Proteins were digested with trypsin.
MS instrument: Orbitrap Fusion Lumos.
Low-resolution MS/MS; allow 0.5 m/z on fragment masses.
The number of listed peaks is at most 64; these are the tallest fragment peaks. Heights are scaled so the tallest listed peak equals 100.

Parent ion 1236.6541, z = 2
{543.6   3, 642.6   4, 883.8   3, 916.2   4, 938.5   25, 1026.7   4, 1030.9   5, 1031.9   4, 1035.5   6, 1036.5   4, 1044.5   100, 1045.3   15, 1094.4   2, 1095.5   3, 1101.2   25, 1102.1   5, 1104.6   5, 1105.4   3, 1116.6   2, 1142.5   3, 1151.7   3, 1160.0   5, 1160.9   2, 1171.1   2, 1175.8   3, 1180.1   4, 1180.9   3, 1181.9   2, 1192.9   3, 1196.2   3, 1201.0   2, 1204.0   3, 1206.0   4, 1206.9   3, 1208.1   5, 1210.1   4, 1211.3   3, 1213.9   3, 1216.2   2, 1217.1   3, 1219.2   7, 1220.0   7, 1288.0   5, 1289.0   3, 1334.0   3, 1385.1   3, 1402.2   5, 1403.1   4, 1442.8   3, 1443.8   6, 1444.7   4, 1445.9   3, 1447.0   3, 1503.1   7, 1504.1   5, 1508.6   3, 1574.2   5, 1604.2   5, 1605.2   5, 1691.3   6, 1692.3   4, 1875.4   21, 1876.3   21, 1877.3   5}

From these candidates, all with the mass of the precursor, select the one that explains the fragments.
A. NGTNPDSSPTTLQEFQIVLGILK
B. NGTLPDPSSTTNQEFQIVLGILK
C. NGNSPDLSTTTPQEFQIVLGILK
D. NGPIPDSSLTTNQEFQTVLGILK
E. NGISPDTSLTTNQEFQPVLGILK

It is B, NGTLPDPSSTTNQEFQIVLGILK. b and y ions matched in the spectrum: 8 for A, 14 for B, 10 for C, 3 for D and 4 for E.

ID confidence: secure
Ions assigned:
543.6  y5
642.6  y6
883.8  y8
1030.9  y9
1031.9  y9 13C
1044.5  y19++
1160.0  y10
1160.9  y10 13C
1288.0  y11
1289.0  y11 13C
1385.1  y12-NH3
1402.2  y12
1403.1  y12 13C
1442.8  b14
1503.1  y13
1504.1  y13 13C
1604.2  y14
1605.2  y14 13C
1691.3  y15
1692.3  y15 13C
1875.4  y17
1876.3  y17 13C